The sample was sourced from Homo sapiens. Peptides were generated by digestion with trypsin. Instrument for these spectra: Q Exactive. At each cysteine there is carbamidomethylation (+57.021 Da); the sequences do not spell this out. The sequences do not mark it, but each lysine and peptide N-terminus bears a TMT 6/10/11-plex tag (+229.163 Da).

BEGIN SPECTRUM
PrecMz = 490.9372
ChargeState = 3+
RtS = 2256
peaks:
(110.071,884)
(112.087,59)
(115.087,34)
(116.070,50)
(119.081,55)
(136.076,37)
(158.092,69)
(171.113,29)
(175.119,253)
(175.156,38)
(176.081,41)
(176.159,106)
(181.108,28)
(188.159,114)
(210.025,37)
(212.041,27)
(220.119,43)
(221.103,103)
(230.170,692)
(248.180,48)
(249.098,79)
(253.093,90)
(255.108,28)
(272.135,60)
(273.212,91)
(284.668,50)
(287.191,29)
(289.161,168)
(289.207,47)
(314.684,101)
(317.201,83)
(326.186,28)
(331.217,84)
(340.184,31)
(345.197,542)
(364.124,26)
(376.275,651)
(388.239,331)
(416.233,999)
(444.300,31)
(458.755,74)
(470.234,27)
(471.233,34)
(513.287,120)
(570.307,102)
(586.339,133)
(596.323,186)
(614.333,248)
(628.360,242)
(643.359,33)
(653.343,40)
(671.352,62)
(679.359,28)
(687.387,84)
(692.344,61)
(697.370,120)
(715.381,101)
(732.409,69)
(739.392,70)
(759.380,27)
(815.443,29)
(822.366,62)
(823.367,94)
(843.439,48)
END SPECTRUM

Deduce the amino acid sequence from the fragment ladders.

Neutral mass 1469.790 Da (precursor m/z 490.9372, 3+).

Reading from the N-terminal end, the b series starts at a proton (1.007):
b1 345.197: +344.190 = D with the terminal +229.16
b2 416.233: +71.036 = A
b3 513.287: +97.054 = P
b4 614.333: +101.046 = T
b5 715.381: +101.048 = T
b6 843.439: +128.058 = Q
The last b ion falls 609.35 short of MH+ minus water, which corresponds to a gap (residues unknown)

Reading, N- to C-terminus: DAPTTQ[gap 609.35] (unresolved stretches are given as masses).

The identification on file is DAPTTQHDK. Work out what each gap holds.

609.35: HDK(tmt), 609.344 by calculation
The peptide's calculated mass is 1469.788 Da.

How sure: confident, 99%
Peak labels: imm. H = 110.071 | intact tag = 230.170 | internal-HD = 253.093 | y3++ = 314.684 | a1 = 317.201 | b1 = 345.197 | y1 = 376.275 | a2 = 388.239 | b2 = 416.233 | b3 = 513.287 | a4 = 586.339 | b4-H2O = 596.323 | b4 = 614.333 | y3 = 628.360 | a5 = 687.387 | b5-H2O = 697.370 | b5 = 715.381 | y4-NH3 = 739.392 | a6 = 815.443 | b6 = 843.439